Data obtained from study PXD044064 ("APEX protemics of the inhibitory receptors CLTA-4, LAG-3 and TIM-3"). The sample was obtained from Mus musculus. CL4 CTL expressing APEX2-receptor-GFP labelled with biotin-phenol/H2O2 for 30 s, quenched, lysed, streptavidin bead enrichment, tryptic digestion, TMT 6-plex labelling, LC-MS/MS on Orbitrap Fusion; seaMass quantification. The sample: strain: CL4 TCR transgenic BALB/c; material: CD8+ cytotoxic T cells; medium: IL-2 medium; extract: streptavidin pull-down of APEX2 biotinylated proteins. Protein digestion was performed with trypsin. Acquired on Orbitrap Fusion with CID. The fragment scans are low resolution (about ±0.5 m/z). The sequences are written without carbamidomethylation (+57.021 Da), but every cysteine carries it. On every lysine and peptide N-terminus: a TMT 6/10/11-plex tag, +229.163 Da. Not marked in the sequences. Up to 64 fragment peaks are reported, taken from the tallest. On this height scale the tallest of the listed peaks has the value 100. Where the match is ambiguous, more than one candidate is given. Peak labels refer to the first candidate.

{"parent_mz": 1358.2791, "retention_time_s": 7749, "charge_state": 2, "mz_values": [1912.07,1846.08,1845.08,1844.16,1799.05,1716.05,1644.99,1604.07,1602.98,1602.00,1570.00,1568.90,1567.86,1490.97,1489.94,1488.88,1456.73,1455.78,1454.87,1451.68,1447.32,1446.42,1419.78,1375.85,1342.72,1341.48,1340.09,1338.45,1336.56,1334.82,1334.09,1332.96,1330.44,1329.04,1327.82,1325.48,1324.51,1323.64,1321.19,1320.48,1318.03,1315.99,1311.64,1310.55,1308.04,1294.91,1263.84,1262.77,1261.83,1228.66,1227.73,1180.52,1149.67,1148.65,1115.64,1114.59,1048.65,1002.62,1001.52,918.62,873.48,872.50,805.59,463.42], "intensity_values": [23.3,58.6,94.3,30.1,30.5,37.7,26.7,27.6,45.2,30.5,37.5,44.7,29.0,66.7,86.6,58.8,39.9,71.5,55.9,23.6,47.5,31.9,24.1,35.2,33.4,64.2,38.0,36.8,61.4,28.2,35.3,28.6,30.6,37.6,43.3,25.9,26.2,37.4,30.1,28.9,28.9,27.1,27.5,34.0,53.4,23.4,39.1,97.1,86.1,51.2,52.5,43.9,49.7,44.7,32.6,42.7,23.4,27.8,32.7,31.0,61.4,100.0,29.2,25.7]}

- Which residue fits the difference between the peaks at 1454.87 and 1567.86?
  The step is 112.99; leucine or isoleucine (L/I) has residue mass 113.08 and matches it.

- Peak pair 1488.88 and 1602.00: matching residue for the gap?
  The match is leucine or isoleucine (L/I): gap 113.12, residue mass 113.08.

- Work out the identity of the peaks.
  463.42 y(2)
805.59 y(5)
918.62 y(6)
1148.65 y(8)
1261.83 y(9)
1488.88 y(11)
1602.00 y(12)
1844.16 y(14)
872.50 b(6)
1001.52 b(7)
1114.59 b(8)
1227.73 b(9)
1454.87 b(11)
1567.86 b(12)
873.48 b(6) 13C
1115.64 b(8) 13C
1228.66 b(9) 13C

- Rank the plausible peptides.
  - DPTLTDELLNILTELTQLSK: high, 99%

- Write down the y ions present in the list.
  y2, y5, y6, y8, y9, y11, y12 and y14.